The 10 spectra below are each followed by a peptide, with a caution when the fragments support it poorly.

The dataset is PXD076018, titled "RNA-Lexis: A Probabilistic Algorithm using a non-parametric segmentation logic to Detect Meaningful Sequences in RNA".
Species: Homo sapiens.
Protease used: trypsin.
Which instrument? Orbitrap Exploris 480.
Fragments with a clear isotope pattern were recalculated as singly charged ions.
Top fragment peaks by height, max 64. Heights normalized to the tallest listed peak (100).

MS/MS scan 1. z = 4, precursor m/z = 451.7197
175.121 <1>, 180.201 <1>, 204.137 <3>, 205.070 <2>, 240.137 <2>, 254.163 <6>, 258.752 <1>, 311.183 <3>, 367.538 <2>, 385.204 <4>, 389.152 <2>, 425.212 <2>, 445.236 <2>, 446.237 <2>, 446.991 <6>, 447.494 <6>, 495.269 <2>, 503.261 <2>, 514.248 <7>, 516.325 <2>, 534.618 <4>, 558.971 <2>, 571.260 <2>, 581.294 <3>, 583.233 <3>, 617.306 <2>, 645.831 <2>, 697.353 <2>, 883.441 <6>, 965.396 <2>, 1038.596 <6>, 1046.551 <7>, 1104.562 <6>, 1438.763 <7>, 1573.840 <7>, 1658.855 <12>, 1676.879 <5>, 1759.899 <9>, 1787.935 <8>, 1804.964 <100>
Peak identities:
- 495.269: y8(2+)
- 1046.551: y9 +G
- 581.294: y10(2+) +D
- 254.163: b2 +RP
- 385.204: b3 +M
- 514.248: b4 +E
Interpretation: RPMEEDGEEKSPSK[+57.0215]K
Probability correct: 20%
Also possible: RPMEEDGEEKSPSKK[+57.0215] - 10%
These differ only in where the modification sits.

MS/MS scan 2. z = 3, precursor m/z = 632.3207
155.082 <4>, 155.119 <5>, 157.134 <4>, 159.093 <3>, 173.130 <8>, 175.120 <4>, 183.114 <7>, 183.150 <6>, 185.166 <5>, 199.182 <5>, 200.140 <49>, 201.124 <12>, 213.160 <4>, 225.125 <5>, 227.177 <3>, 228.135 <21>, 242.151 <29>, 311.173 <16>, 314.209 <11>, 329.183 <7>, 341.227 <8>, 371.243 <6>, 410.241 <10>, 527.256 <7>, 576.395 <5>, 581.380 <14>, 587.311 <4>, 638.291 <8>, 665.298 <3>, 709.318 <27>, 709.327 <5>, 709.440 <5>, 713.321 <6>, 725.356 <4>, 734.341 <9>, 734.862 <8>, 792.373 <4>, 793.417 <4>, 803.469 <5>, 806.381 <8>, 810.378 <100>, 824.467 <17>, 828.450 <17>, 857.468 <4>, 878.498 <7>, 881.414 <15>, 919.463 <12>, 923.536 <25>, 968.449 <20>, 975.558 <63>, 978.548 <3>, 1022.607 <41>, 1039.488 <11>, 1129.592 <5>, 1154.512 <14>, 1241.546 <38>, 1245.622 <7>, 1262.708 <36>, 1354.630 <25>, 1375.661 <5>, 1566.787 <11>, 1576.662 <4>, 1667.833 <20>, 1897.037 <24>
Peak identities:
- 527.256: y4
- 713.321: y6 +GE
- 810.378: y7 +P
- 881.414: y8 +A
- 968.449: y9 +S
- 1039.488: y10 +A
- 1154.512: y11 +D
- 1241.546: y12 +S
- 1354.630: y13 +L
- 1566.787: y15 +VI
- 1667.833: y16 +T
- 228.135: b2 +NL
- 329.183: b3 +T
- 638.291: y5-H2O
- 792.373: y7-H2O
- 725.356: y14-H2O(2+)
- 311.173: b3-H2O
- 410.241: b4-H2O
- 200.140: a2
- 155.082: int. PG
- 173.130: int. TV-CO
- 183.114: int. TV-H2O
- 185.166: int. VI-CO
- 199.182: int. IL-CO
- 201.124: int. TV
- 213.160: int. VI
- 227.177: int. IL
- 314.209: int. LTV
Interpretation: NLTVILSDASAPGEGEH[+57.0215]K
Probability correct: 50%
Also possible: NLTVILSDASAPGEGE[+57.0215]HK - 15%; NLTVILSDASAPGEGEHK[+57.0215] - 5%
These differ only in where the modification sits.

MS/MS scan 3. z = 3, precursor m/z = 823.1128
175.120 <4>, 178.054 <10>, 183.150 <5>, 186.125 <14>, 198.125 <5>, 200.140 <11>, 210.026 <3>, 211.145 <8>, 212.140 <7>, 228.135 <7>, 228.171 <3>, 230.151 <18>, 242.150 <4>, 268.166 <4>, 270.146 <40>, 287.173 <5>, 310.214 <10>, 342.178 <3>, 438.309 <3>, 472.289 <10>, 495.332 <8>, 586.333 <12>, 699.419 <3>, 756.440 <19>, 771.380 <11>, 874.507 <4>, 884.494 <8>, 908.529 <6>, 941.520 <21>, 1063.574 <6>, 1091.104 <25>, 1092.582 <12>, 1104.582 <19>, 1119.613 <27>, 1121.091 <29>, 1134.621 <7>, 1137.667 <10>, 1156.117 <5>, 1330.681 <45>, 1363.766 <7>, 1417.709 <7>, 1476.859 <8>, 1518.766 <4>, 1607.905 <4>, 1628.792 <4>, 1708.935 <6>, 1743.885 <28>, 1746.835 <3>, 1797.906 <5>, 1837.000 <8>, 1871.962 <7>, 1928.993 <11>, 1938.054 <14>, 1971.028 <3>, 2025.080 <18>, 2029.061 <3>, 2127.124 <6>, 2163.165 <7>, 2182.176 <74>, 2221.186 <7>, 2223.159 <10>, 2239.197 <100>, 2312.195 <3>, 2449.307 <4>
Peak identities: none
Interpretation: unidentified

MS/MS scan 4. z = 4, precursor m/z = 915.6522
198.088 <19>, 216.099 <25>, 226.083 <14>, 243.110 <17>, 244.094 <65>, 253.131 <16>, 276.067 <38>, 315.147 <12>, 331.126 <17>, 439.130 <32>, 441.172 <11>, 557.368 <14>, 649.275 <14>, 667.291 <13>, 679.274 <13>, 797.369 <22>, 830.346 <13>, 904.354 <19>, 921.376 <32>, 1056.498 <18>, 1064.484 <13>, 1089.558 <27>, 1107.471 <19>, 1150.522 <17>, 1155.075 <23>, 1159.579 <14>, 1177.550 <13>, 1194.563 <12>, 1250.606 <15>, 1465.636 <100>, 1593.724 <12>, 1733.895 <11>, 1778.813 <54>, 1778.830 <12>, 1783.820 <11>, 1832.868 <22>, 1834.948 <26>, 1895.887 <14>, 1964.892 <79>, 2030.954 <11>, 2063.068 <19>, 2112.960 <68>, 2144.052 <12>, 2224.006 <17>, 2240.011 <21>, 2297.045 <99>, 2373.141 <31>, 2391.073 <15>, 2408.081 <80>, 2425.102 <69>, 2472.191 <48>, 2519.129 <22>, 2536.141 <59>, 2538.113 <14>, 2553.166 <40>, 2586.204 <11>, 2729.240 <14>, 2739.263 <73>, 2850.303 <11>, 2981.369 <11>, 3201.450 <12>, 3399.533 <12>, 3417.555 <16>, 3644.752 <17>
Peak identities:
- 667.291: y5
- 830.346: y6 +Y
- 1465.636: y11
- 1593.724: y12 +K
- 797.369: y12(2+)
- 1778.813: y14 +GQ
- 1964.892: y15 +W
- 1056.498: y16(2+) +F
- 2240.011: y17 +Q
- 2297.045: y18 +G
- 2425.102: y19 +Q
- 2553.166: y20 +Q
- 2739.263: y21 +W
- 2981.369: y23 +NQ
- 3201.450: y25 +GY
- 244.094: b2 +N[+0.9840]Q
- 331.126: b3 +S
- 679.274: b6 +QGY
- 921.376: b8 +NQ
- 1107.471: b9 +W
- 2408.081: y19-NH3
- 2536.141: y20-NH3
- 2850.303: y22-NH3
- 3399.533: y27-NH3
- 226.083: b2-H2O
- 441.172: b4-H2O
- 904.354: b8-NH3
- 216.099: a2
- 243.110: int. NQ
- 315.147: int. QW
Interpretation: N[+0.9840]QSQGYNQWQQGQFWGQKPWSQHYHQGYY
Probability correct: 70%
Also possible: NQ[+0.9840]SQGYNQWQQGQFWGQKPWSQHYHQGYY - 10%
These differ only in where the modification sits.

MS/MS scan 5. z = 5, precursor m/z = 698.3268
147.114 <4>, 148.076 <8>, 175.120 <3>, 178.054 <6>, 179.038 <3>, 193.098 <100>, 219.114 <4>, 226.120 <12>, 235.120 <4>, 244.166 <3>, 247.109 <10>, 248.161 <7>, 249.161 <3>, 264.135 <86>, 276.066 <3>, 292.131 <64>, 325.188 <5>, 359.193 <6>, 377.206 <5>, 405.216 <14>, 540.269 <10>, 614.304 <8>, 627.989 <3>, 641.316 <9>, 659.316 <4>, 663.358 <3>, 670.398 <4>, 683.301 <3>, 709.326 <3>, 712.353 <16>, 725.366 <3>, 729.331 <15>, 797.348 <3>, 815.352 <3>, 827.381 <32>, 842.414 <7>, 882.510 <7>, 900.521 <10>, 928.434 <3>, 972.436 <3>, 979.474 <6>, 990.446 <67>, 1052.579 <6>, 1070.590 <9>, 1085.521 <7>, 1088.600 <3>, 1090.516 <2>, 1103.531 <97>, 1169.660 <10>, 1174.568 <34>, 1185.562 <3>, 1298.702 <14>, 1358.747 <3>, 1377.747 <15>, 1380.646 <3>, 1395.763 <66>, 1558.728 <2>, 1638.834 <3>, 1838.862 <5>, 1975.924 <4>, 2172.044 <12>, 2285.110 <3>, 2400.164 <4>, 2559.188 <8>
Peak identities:
- 175.120: y1 +R
- 614.304: y6
- 729.331: y7 +N[+0.9840]
- 842.414: y8 +I
- 979.474: y9 +H
- 1380.646: y12 +WSQ
- 1838.862: y16
- 1975.924: y17 +H
- 659.316: y17(3+)
- 2172.044: y19 +PV
- 2285.110: y20 +L
- 2400.164: y21 +D
- 815.352: b7
- 928.434: b8 +I
- 1090.516: y10-NH3
- 797.348: b7-H2O
- 193.098: a2
- 663.358: int. PVHSNK
Interpretation: GYPHLC[+57.0215]SIC[+57.0215]DLPVHSNKEWSQHIN[+0.9840]GASHSR
Probability correct: 90%
Also possible: n/a
Stretches of unproven order: G1-S7, P12-V13, S15-E18, W19-Q21, G25-S29

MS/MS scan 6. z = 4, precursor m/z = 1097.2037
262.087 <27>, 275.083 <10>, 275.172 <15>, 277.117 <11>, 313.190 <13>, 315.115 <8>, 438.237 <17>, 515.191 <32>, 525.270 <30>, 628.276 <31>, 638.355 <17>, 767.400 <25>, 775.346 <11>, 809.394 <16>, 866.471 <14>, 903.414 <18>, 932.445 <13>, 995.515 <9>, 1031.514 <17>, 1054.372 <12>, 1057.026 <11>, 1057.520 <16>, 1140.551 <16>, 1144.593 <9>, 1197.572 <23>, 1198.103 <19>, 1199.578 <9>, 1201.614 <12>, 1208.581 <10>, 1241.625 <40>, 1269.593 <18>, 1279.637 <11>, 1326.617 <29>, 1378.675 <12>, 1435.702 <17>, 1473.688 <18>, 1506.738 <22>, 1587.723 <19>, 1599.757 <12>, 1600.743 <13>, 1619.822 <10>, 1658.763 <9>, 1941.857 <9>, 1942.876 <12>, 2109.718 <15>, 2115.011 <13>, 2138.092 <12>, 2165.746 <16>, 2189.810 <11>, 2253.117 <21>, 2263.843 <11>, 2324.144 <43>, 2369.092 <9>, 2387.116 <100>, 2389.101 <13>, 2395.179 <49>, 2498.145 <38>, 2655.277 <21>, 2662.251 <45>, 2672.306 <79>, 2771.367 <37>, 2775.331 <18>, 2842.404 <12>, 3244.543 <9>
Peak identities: none
Interpretation: unknown

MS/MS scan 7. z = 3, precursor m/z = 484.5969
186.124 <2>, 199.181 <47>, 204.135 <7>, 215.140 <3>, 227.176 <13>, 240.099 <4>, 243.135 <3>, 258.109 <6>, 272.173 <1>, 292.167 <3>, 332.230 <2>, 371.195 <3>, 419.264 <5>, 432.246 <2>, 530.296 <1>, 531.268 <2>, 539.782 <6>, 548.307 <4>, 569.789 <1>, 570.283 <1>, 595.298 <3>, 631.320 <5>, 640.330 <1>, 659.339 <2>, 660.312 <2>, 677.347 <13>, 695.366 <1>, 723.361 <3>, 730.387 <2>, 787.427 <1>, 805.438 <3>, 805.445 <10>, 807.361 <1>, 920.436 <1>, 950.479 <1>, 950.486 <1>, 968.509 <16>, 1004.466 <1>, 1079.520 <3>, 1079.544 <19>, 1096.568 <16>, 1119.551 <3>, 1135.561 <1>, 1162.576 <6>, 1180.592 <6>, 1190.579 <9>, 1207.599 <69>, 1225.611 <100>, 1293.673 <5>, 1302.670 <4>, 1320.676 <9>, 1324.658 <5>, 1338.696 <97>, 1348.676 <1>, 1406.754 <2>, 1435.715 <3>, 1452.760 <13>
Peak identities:
- 204.135: y1 +K[+57.0215]
- 332.230: y2 +K
- 419.264: y3 +S
- 548.307: y4 +E
- 677.347: y5 +E
- 805.438: y6 +K
- 968.509: y7 +Y
- 1096.568: y8 +Q
- 1225.611: y9 +E
- 1338.696: y10 +L
- 227.176: b2 +LL
- 186.124: y1-H2O
- 530.296: y4-H2O
- 659.339: y5-H2O
- 787.427: y6-H2O
- 1079.544: y8-NH3
- 539.782: y8-H2O(2+)
- 1207.599: y9-H2O
- 1320.676: y10-H2O
- 199.181: a2
- 215.140: int. LE-CO
- 240.099: int. EQ-H2O
- 243.135: int. LE
- 258.109: int. EQ
- 292.167: int. YK
- 371.195: int. LEQ
Interpretation: LLEQYKEESKK[+57.0215]
Probability correct: 60%
Also possible: LLEQYKEESK[+57.0215]K - 10%
These differ only in where the modification sits.

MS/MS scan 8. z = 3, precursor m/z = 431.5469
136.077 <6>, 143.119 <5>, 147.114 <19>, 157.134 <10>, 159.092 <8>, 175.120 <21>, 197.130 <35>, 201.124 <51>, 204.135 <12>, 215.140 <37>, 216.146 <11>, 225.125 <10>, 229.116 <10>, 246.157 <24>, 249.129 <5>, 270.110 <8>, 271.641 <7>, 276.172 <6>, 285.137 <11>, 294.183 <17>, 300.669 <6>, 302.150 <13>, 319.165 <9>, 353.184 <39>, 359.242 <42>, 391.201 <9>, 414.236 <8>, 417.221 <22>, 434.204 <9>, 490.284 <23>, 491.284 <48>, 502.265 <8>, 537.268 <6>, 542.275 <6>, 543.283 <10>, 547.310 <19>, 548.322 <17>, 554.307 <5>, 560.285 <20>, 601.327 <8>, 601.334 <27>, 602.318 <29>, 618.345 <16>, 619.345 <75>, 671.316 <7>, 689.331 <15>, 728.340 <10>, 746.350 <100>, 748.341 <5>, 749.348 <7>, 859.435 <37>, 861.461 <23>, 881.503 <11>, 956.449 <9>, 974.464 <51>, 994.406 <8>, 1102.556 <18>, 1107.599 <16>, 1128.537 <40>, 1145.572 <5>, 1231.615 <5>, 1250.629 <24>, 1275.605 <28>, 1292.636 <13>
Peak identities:
- 147.114: y1 +K
- 294.183: y2 +F
- 560.285: y4 +EH
- 689.331: y5 +E
- 746.350: y6 +G
- 859.435: y7 +L
- 974.464: y8 +D
- 1145.572: y9 +K[+43.0058]
- 434.204: b3 +FK[+43.0058]D
- 276.172: y2-H2O
- 542.275: y4-H2O
- 271.641: y4-H2O(2+)
- 671.316: y5-H2O
- 728.340: y6-H2O
- 956.449: y8-H2O
- 1128.537: y9-NH3
- 302.150: b2-NH3
- 1292.636: precursor
Interpretation: FK[+43.0058]DLGEEHFK
Probability correct: 60%
Also possible: [+43.0058]-FKDLGEEHFK - 30%
These differ only in where the modification sits.

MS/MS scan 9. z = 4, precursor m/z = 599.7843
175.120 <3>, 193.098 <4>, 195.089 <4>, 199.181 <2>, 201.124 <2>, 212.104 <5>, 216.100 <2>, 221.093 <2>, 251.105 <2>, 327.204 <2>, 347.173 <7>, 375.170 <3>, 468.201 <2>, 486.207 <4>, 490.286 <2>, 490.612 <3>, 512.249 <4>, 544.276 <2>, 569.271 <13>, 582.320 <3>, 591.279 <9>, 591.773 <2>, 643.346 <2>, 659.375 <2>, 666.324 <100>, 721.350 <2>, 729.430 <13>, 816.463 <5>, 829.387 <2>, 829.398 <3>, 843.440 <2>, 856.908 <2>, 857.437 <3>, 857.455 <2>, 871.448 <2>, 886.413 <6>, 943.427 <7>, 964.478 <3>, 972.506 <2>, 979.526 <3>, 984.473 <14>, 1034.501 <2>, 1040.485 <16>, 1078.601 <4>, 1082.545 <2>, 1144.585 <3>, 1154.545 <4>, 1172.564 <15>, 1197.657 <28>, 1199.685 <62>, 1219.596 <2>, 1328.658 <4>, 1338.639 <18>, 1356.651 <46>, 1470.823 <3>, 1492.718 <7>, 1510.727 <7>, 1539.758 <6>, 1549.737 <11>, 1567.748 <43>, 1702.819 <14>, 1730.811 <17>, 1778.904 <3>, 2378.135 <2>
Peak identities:
- 175.120: y1 +R
- 512.249: y4 +SYS
- 569.271: y5 +G
- 666.324: y6 +P
- 829.387: y7 +Y
- 886.413: y8 +G
- 943.427: y9 +G
- 1040.485: y10 +P
- 195.089: b2 +HG
- 486.207: b5 +GSF
- 1172.564: b12
- 1356.651: b14 +PS
- 1510.727: b16 +PG
- 1567.748: b17 +G
- 1730.811: b18 +Y
- 468.201: b5-H2O
- 1154.545: b12-H2O
- 1338.639: b14-H2O
- 1492.718: b16-H2O
- 1549.737: b17-H2O
- 856.908: b18-H2O(2+)
- 1328.658: a14
- 1539.758: a17
- 1702.819: a18
- 193.098: int. GY-CO
- 212.104: int. PGG
- 221.093: int. GY
- 251.105: int. SY
- 375.170: int. PGGY
Interpretation: HGGSFPGGR[+28.0313]FGSPSPGGYPGSYSR
Probability correct: 35%
Also possible: n/a

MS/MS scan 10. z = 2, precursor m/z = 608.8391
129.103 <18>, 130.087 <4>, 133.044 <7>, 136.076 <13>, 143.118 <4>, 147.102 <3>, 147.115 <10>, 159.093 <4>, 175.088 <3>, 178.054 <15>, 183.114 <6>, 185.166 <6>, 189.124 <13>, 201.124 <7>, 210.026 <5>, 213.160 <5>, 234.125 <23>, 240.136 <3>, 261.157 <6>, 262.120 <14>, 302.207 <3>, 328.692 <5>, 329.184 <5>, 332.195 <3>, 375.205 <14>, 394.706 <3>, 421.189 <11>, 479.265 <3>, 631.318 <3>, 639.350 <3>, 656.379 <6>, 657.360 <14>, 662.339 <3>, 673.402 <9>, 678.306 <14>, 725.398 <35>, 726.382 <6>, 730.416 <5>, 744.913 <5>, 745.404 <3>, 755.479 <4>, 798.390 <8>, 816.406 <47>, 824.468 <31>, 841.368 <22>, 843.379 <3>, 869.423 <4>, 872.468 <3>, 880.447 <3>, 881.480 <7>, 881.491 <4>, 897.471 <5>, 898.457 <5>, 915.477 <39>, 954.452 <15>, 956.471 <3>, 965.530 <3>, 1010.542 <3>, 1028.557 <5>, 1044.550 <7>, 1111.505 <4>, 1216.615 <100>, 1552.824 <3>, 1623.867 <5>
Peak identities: none
Interpretation: no confident match